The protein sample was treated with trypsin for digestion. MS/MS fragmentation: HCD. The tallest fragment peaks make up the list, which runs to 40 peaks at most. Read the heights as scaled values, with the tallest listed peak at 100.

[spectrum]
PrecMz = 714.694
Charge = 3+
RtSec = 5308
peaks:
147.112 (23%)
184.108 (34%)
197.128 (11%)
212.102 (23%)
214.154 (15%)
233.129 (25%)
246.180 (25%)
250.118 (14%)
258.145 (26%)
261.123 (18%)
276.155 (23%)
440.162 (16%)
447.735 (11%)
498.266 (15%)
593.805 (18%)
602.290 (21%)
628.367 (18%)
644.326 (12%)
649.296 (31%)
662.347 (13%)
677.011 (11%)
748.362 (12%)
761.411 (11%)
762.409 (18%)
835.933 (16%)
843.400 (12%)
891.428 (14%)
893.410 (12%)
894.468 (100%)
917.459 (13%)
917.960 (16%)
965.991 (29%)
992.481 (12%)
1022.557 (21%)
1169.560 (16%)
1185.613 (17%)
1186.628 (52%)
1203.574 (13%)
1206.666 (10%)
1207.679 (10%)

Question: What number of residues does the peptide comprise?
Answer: Number of residues: 19.

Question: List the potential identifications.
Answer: NPPYFEGMALKPEAVHDVK, probability 0.99

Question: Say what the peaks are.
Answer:
- y1, 147.11
- y2, 246.18
- y4, 498.27
- y8, 894.47
- y8^2, 447.74
- y9, 1022.56
- y11, 1206.67
- y15^2, 835.93
- y16^2, 917.46
- y17^2, 965.99
- y17^3, 644.33
- b2, 212.10
- b16^2, 891.43
- a2, 184.11
- internal-PY-28, 233.13
- internal-PY, 261.12
- internal-PEAVHD, 649.30
- y16^2 M+1, 917.96
- y11 M+1, 1207.68